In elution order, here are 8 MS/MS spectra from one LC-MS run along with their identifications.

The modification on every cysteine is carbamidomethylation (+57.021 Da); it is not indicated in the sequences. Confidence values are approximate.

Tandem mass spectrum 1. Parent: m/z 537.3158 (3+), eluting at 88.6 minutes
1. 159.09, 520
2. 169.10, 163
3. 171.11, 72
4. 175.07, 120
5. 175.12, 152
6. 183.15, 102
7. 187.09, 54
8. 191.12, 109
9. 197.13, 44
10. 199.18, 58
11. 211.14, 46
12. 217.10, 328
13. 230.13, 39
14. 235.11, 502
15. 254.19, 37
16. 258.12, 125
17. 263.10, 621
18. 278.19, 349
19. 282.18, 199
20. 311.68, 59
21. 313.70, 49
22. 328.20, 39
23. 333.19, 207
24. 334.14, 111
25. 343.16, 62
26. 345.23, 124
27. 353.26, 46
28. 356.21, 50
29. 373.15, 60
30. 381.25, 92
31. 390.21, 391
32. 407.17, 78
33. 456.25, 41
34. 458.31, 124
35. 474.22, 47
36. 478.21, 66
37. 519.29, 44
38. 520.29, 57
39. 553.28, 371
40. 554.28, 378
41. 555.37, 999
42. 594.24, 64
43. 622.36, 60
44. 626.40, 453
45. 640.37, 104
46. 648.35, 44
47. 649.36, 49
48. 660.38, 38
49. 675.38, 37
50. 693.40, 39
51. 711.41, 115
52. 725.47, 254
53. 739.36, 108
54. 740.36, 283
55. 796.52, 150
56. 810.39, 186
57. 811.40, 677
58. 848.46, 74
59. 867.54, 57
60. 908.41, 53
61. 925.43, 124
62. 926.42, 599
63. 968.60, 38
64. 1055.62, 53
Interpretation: SSPAIVSTAAVAPIAVR, probability 0.99
Mass error: +3.5 ppm; Share of listed intensity explained: 29%; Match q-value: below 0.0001; Precursor neutral mass: 1608.926 Da
Peak labels: y(5)+ 555.37; y(6)+ 626.40; y(5)++ 278.19; y(7)+ 725.47; PAI internal 282.18; y(1)+ 175.12; y(4)+ 458.31; y(3)+ 345.23; b(2)+ 175.07; b(4)+ 343.16; y(9)+ 867.54; y(11)+ 1055.62; y(6)++ 313.70; b(5)+ 456.25; y(3)-NH3+ 328.20; y(10)+ 968.60
Probable second peptide in the scan: FDAWYGWK/2 at m/z 536.75, with b(2)+ 263.10; y(2)+ 333.19; b(3)+ 334.14; y(3)+ 390.21; y(4)+ 553.28; y(5)+ 739.36; y(6)+ 810.39; y(7)+ 925.43

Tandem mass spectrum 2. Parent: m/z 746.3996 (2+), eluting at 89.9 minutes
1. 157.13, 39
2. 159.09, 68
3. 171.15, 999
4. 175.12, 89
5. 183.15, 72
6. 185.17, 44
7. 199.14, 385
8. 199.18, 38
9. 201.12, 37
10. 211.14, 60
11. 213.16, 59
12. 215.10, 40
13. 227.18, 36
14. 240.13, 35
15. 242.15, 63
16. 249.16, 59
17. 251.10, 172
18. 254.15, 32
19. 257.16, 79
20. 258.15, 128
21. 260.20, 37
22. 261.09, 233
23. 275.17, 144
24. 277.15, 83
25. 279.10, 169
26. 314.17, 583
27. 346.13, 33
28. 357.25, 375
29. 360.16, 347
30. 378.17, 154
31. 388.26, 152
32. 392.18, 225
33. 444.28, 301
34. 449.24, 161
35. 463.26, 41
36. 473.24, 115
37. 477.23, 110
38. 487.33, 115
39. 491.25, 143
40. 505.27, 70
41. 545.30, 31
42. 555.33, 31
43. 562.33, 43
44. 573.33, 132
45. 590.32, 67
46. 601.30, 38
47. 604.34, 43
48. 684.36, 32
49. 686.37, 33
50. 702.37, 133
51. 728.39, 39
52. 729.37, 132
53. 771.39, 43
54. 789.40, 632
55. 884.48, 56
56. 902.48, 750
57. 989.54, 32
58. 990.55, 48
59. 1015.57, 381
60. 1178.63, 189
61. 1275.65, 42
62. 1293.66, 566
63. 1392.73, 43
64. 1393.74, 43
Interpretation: VVDYLLSEESPIK, probability 0.99
Mass error: -1.5 ppm; Share of listed intensity explained: 77%; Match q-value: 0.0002; Precursor neutral mass: 1490.785 Da
Peak labels: a(2)+ 171.15; y(8)+ 902.48; y(7)+ 789.40; b(3)+ 314.17; y(11)+ 1293.66; b(2)+ 199.14; y(9)+ 1015.57; y(3)+ 357.25; y(4)+ 444.28; DYL internal 392.18; y(10)+ 1178.63; DY-CO internal 251.10; DY internal 279.10; a(4)+ 449.24; VDY internal 378.17; VDYL internal 491.25; y(6)+ 702.37; y(5)+ 573.33; b(4)+ 477.23; YL internal 277.15; PI-CO internal 183.15; DYLL internal 505.27; b(5)+ 590.32; PI internal 211.14; YL-CO internal 249.16; y(8)-H2O+ 884.48; y(12)+ isotope 1393.74; y(12)+ 1392.73; a(5)+ 562.33; y(7)-H2O+ 771.39; y(11)-H2O+ 1275.65; VD internal 215.10; y(2)+ 260.20; LS internal 201.12; LL internal 227.18; SEE internal 346.13; y(6)-H2O+ 684.36

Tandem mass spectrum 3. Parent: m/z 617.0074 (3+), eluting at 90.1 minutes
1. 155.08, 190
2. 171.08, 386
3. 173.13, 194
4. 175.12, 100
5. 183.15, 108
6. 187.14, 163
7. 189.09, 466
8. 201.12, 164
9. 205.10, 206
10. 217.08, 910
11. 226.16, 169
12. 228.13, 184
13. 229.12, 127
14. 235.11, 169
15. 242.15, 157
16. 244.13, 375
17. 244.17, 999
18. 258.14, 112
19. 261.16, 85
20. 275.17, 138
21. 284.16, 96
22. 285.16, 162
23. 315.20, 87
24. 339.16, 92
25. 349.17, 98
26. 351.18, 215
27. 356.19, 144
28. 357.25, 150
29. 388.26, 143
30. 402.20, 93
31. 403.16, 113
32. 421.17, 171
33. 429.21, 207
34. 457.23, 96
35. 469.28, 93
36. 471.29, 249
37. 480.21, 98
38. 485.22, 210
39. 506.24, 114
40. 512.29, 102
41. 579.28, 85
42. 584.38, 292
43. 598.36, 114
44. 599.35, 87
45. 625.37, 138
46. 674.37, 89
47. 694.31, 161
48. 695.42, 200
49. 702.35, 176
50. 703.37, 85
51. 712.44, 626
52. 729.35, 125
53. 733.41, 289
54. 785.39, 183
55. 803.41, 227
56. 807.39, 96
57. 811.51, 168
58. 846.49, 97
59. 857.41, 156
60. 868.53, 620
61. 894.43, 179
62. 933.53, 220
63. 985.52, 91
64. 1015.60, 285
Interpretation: YRGEPVTISLSDGLTLK, probability 0.90
Mass error: +0.6 ppm; Share of listed intensity explained: 12%; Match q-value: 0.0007; Precursor neutral mass: 1848.000 Da
Peak labels: y(7)+ 733.41; b(7)+ 803.41; y(9)+ 933.53; b(7)-H2O+ 785.39; b(6)+ 702.35; b(4)+ 506.24; y(8)+ 846.49; b(7)++ 402.20; b(9)-H2O+ 985.52; a(6)+ 674.37
Probable second peptide in the scan: TDFGVQINLPK/2 at m/z 616.34, with b(2)+ 217.08; y(2)+ 244.17; y(3)+ 357.25; b(4)+ 421.17; y(4)+ 471.29; y(5)+ 584.38; y(6)+ 712.44; y(7)+ 811.51; y(8)+ 868.53; y(9)+ 1015.60

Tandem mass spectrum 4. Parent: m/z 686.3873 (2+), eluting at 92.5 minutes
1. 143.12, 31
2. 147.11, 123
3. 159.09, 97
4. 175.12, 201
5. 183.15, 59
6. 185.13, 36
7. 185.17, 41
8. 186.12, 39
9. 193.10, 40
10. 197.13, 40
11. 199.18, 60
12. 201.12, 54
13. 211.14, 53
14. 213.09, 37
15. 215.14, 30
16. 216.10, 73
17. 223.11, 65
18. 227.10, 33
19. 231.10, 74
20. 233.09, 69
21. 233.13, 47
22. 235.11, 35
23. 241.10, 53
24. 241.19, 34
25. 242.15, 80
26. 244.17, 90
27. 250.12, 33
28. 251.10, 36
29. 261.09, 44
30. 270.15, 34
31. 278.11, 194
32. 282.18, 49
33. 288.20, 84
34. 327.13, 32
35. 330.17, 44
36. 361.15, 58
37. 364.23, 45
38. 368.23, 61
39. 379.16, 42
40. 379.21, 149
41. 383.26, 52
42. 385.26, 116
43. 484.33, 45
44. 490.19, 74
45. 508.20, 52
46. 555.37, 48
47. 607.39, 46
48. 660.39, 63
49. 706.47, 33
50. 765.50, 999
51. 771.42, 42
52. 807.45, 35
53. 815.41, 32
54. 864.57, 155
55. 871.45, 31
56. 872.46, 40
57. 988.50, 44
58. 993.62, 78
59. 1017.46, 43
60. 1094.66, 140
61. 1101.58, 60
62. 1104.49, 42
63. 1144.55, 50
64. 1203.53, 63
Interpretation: YNTEVPLAVPLR, probability 0.99
Mass error: +3.1 ppm; Share of listed intensity explained: 58%; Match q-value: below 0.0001; Precursor neutral mass: 1370.760 Da
Peak labels: y(7)+ 765.50; y(1)+ 175.12; b(2)+ 278.11; y(8)+ 864.57; y(10)+ 1094.66; y(3)+ 385.26; y(2)+ 288.20; y(9)+ 993.62; b(4)-H2O+ 490.19; NT internal 216.10; y(3)-NH3+ 368.23; PL-CO internal 183.15; b(3)-H2O+ 361.15; PL internal 211.14; y(7)++ 383.26; b(4)+ 508.20; PLA internal 282.18; y(5)+ 555.37; y(4)+ 484.33; b(2)-NH3+ 261.09; TEV internal 330.17; b(3)+ 379.16; VP internal 197.13; LA internal 185.13; a(2)+ 250.12

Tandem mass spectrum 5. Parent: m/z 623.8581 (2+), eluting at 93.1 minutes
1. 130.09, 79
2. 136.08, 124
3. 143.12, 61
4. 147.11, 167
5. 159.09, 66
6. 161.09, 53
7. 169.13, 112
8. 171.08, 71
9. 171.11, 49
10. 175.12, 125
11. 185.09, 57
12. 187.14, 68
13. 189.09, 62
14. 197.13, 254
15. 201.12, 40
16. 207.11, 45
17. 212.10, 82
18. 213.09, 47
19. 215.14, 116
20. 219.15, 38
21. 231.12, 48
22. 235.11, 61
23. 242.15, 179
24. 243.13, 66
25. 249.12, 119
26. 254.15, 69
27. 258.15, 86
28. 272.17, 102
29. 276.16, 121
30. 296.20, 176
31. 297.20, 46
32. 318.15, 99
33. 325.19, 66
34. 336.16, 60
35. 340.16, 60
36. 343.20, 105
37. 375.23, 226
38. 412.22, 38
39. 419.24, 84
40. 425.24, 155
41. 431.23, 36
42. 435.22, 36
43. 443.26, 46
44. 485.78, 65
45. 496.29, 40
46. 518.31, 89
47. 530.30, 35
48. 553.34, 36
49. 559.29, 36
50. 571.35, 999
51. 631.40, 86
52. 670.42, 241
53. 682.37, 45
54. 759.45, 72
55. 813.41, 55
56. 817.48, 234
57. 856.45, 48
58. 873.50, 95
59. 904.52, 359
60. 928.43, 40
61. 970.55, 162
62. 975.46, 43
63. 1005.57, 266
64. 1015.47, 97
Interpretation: AGLTSFVPVVEK, probability 0.99
Mass error: +3.8 ppm; Share of listed intensity explained: 68%; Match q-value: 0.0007; Precursor neutral mass: 1245.702 Da
Peak labels: y(5)+ 571.35; y(8)+ 904.52; y(9)+ 1005.57; VP internal 197.13; y(6)+ 670.42; y(7)+ 817.48; y(3)+ 375.23; b(3)+ 242.15; VPV internal 296.20; y(1)+ 147.11; PVVE internal 425.24; y(2)+ 276.16; LT internal 215.14; VP-CO internal 169.13; b(4)+ 343.20; TSF-H2O internal 318.15; y(2)-H2O+ 258.15; y(1)-NH3+ 130.09; TS-H2O internal 171.08; LT-CO internal 187.14; b(4)-H2O+ 325.19; TS internal 189.09; SF internal 235.11; GL-CO internal 143.12; TSF internal 336.16; TS-CO internal 161.09; GL internal 171.11; SF-CO internal 207.11; b(5)-H2O+ 412.22; b(6)-H2O+ 559.29; SFVP internal 431.23; TSFV internal 435.22; y(5)-H2O+ 553.34

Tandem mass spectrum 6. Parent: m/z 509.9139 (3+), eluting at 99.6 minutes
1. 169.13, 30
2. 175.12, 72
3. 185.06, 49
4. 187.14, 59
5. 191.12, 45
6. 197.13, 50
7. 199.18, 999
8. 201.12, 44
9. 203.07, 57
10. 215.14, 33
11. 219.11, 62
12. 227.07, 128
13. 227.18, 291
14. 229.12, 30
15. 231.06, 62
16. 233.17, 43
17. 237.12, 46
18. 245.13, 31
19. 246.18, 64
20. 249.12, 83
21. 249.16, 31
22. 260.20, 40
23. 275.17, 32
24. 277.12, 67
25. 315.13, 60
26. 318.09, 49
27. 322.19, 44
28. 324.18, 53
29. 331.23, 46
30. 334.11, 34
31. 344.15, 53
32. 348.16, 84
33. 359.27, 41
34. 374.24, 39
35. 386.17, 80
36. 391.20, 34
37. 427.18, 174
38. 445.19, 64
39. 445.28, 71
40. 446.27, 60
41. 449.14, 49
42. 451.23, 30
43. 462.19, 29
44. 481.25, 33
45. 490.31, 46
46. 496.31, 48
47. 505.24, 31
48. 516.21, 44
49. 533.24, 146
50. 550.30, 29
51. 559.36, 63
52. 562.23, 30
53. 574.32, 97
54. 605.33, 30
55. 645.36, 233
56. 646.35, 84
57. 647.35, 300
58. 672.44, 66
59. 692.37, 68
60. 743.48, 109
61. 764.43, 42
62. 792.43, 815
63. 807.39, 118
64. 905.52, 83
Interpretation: DDLTYLDSDMLVK, probability 0.90
Mass error: +1.6 ppm; Share of listed intensity explained: 12%; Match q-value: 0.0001; Precursor neutral mass: 1526.720 Da
Peak labels: b(4)-H2O+ 427.18; y(7)+ 807.39; y(6)+ 692.37; b(4)+ 445.19; y(2)+ 246.18; b(2)+ 231.06; a(2)+ 203.07; b(3)+ 344.15; y(4)+ 490.31; y(3)+ 359.27
Probable second peptide in the scan: LIFAENAIK/2 at m/z 509.80, with b(2)+ 227.18; y(2)+ 260.20; y(3)+ 331.23; b(3)+ 374.24; b(4)+ 445.28; b(5)+ 574.32; y(6)+ 645.36; y(7)+ 792.43; y(8)+ 905.52

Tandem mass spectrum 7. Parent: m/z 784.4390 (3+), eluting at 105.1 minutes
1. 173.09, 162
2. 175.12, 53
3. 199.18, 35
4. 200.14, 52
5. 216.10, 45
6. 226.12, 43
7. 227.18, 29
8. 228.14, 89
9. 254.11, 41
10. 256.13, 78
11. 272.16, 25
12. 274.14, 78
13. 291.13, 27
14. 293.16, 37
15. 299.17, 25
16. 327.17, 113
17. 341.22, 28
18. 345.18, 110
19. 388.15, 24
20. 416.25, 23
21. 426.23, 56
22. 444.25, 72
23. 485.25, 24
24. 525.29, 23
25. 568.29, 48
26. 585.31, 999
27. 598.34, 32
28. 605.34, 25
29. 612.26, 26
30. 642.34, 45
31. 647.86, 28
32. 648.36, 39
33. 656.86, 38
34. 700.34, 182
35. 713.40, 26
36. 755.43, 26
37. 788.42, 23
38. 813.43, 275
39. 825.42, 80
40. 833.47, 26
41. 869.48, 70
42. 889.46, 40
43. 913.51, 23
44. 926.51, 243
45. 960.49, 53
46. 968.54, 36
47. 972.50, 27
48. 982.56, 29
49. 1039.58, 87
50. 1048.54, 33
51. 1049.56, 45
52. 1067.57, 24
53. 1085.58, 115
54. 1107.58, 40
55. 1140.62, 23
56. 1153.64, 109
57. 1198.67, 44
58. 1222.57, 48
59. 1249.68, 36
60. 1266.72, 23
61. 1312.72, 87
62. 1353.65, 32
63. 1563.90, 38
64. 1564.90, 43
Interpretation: TATAVTDKPSIINILIDPQANR, probability 0.99
Mass error: +4.1 ppm; Share of listed intensity explained: 79%; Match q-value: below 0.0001; Precursor neutral mass: 2350.295 Da
Peak labels: y(5)+ 585.31; y(7)+ 813.43; y(8)+ 926.51; y(6)+ 700.34; b(2)+ 173.09; b(11)+ 1085.58; b(4)-H2O+ 327.17; b(4)+ 345.18; y(10)+ 1153.64; IN internal 228.14; y(9)+ 1039.58; b(13)+ 1312.72; b(3)+ 274.14; b(3)-H2O+ 256.13; b(5)+ 444.25; b(5)-H2O+ 426.23; y(1)+ 175.12; IN-CO internal 200.14; y(5)-NH3+ 568.29; b(12)+ 1198.67; y(14)+ isotope 1564.90; PQ internal 226.12; b(13)-H2O++ isotope 648.36; y(14)+ 1563.90; b(13)++ 656.86; y(5)++ 293.16; II-CO internal 199.18; II internal 227.18; b(13)-H2O++ 647.86; IIN internal 341.22; b(10)+ 972.50; b(14)++ 713.40; TAV internal 272.16; b(11)-H2O+ 1067.57; y(11)+ 1266.72; a(5)+ 416.25; b(8)+ 788.42

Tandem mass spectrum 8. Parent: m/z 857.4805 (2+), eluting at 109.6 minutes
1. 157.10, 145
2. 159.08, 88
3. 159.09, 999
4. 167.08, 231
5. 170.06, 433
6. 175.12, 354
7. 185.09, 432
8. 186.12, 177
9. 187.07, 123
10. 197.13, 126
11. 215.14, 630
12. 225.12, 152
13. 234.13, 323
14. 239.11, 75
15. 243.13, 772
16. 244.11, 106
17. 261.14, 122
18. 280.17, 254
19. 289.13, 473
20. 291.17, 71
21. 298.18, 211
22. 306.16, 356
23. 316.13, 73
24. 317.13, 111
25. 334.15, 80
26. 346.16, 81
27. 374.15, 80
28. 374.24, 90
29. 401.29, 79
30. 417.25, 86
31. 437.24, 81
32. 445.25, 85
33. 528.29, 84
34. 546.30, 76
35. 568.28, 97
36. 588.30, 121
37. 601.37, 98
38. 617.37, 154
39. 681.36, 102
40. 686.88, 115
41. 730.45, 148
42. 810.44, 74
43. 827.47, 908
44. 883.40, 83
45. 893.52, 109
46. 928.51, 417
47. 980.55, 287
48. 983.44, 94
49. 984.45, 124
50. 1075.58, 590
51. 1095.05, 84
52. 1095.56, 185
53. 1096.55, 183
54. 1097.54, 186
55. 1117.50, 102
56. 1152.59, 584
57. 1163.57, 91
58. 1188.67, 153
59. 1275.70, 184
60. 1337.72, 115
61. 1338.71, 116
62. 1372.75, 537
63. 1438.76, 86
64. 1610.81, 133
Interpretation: ELVPSIFTPENLNIK, probability 0.90
Mass error: +6.7 ppm; Share of listed intensity explained: 39%; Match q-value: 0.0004; Precursor neutral mass: 1712.946 Da
Peak labels: y(7)+ 827.47; b(2)+ 243.13; a(2)+ 215.14; y(9)+ 1075.58; y(12)+ 1372.75; y(8)+ 928.51; PSI-H2O internal 280.17; PSI internal 298.18; y(11)+ 1275.70; y(10)+ 1188.67; b(2)-H2O+ 225.12; y(12)++ 686.88; PENLNI internal 681.36; y(5)+ 601.37; PENLN internal 568.28; y(3)+ 374.24; y(7)-NH3+ 810.44
Probable second peptide in the scan: WFGEETTFTHWEYVGDTGKGDSYLSELIR/4 at m/z 856.66, with y(1)+ 175.12; y(3)+ 401.29; y(5)+ 617.37; y(7)+ 893.52; y(8)+ 980.55; y(10)+ 1152.59; y(12)+ 1337.72; y(13)+ 1438.76; y(15)+ 1610.81

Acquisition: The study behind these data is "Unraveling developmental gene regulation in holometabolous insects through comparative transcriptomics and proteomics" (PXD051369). The biological source of the sample is Bombyx mori. Experimental condition: material: whole animal; time: pupa, day 3 post-pupation; stage: pupa. The digesting enzyme was trypsin. How were the spectra acquired? On Orbitrap Exploris 480, using HCD.